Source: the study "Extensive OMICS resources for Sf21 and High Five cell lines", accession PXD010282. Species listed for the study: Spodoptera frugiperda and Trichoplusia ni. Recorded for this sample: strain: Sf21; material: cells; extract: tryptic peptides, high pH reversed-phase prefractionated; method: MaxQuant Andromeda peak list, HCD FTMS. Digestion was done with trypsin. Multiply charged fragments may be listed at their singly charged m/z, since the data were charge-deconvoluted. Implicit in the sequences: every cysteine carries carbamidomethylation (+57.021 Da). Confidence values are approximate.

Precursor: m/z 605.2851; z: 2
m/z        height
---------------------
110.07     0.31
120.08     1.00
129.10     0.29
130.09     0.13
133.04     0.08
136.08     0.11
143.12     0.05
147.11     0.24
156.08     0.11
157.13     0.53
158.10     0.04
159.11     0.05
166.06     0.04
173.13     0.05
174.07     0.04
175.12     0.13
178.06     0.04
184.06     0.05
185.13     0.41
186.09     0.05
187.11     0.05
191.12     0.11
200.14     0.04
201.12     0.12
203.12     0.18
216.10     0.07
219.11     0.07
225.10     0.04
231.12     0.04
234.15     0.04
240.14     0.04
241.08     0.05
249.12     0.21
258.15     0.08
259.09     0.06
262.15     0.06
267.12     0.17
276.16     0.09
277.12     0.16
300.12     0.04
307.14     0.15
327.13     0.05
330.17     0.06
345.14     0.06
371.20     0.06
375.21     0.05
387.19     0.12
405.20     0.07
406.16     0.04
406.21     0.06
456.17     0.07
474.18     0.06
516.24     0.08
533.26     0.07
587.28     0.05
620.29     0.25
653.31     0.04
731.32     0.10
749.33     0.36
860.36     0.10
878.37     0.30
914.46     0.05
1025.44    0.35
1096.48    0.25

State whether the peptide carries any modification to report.
No.

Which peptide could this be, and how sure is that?
IAFEESQEEK (almost certain)

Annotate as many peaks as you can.
imm. F at 120.08; a2 at 157.13; b2 at 185.13; y6 at 749.33; y8 at 1025.44; y7 at 878.37; y1-18 at 129.10; y9 at 1096.48; y5 at 620.29; y1 at 147.11; int(FE-28) at 249.12; int(FE) at 277.12; y1-17 at 130.09; y3-18 at 387.19; int(AF-28) at 191.12; y7-18 at 860.36; y6-18 at 731.32; y2 at 276.16; y4-17 at 516.24; y2-18 at 258.15; int(SQ) at 216.10; y3 at 405.20; y4 at 533.26; int(AF) at 219.11; int(EESQ) at 474.18; int(ESQ) at 345.14; int(EE) at 259.09; int(ESQ-18) at 327.13; int(EE-18) at 241.08; int(FEE) at 406.16

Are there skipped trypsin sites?
Zero missed sites.

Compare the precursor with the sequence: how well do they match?
Theory gives m/z 605.2853; the error is then -0.4 ppm.

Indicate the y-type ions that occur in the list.
y1, y2, y3, y4, y5, y6, y7, y8 and y9.

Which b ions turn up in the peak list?
b2.